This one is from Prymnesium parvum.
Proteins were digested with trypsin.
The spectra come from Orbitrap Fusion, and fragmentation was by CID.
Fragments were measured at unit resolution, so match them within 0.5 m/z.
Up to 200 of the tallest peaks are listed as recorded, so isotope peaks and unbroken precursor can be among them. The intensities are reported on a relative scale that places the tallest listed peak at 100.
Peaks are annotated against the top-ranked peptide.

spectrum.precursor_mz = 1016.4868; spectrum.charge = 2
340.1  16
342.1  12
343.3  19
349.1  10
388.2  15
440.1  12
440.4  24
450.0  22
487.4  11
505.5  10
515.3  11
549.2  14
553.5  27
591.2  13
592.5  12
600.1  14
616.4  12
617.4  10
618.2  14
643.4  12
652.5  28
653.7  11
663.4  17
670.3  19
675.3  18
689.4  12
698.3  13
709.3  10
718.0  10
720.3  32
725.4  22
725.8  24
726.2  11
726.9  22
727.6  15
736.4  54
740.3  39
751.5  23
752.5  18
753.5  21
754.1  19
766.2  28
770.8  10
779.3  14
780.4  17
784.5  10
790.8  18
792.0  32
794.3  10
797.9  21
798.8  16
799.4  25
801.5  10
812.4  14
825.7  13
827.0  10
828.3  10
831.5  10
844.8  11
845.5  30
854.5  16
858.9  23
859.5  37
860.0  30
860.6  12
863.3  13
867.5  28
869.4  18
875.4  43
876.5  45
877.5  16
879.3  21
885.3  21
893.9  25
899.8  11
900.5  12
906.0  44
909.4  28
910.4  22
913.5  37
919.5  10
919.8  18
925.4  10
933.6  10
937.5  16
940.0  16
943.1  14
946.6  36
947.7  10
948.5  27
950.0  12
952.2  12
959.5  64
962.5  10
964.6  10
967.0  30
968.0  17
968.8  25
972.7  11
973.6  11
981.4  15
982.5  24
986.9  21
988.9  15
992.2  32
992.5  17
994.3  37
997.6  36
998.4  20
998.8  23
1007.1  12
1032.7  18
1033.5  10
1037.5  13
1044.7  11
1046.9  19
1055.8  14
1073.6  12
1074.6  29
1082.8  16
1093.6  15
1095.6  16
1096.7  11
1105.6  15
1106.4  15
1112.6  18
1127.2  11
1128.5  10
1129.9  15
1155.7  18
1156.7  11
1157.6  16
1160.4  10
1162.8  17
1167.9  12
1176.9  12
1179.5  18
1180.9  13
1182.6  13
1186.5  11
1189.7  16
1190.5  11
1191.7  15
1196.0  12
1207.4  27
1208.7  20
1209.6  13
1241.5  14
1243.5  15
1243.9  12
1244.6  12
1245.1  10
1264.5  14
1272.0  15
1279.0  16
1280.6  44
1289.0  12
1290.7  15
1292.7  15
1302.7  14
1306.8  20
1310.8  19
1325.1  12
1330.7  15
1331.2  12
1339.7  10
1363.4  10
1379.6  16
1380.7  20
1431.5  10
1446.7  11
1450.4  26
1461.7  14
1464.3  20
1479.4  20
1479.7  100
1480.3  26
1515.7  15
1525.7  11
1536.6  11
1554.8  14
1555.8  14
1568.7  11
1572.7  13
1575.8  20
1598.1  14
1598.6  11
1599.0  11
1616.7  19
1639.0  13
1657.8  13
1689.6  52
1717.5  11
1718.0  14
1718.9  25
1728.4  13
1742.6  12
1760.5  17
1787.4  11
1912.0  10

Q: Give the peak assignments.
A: b3 343.3, b4 440.4, b5 553.5, y6 663.4, y7 720.3, y14^2+ 740.3, b7-NH3 780.4, y10 959.5, b9 1073.6, y14 1479.7, y16 1689.6

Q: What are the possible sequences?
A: LTQPLPFEFPAAGGSNDDR, probability 0.98